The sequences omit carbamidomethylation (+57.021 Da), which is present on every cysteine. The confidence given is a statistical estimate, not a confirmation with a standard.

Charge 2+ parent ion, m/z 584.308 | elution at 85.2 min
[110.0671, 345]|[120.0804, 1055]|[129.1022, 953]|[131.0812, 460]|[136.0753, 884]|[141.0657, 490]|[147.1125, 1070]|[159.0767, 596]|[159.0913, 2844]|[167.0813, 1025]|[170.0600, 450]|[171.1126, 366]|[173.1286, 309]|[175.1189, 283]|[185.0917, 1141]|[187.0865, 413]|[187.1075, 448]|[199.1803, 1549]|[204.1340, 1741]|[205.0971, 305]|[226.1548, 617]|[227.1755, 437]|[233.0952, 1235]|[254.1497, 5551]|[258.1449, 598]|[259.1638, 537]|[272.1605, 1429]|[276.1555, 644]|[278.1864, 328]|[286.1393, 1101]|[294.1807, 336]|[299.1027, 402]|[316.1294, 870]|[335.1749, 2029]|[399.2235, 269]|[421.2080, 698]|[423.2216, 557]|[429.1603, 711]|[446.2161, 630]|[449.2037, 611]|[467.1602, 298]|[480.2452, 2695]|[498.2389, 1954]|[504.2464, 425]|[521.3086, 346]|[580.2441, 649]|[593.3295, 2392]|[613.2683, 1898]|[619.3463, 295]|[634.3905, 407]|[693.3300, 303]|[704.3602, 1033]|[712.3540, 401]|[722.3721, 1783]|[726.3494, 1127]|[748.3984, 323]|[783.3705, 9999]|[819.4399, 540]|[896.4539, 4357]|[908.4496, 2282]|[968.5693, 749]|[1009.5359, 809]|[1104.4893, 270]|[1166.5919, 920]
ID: GTLLGLDYMGK
Match confidence: very strong
Elemental formula: C52H86N12O16S
Explained intensity: 56%
Cleavages seen: 9 of 10
Neutral mass: 1166.601 Da
Order not fixed by the main ion series: G1-T2
Assigned peaks: {"147.11": "y1 +K", "204.13": "y2 +G", "335.17": "y3 +M", "498.24": "y4 +Y", "613.27": "y5 +D", "726.35": "y6 +L", "783.37": "y7 +G", "896.45": "y8 +L", "1009.54": "y9 +L", "159.08": "b2 +GT", "272.16": "b3 +L", "129.10": "y1-H2O", "187.11": "y2-NH3", "141.07": "b2-H2O", "254.15": "b3-H2O", "131.08": "a2", "171.11": "internal LG", "199.18": "internal LL-CO", "227.18": "internal LL", "286.14": "internal GLD", "399.22": "internal LGLD", "449.20": "internal GLDY", "467.16": "internal DYMG", "136.08": "imm(Y)"}
Looks chimeric with: EMWEIGFEK [z=2] - y2 276.16, y3 423.22, y4 480.25, y5 593.33, y6 722.37, y7 908.45

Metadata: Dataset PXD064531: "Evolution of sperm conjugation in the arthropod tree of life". Conditions of this sample: organism: Cuerna striata; material: spermatostyles (pooled from several males); extract: SDS-PAGE gel slice, in-gel tryptic digest; fraction: gel slice 4. The sample was digested using trypsin. MS/MS acquired on Orbitrap Fusion Lumos.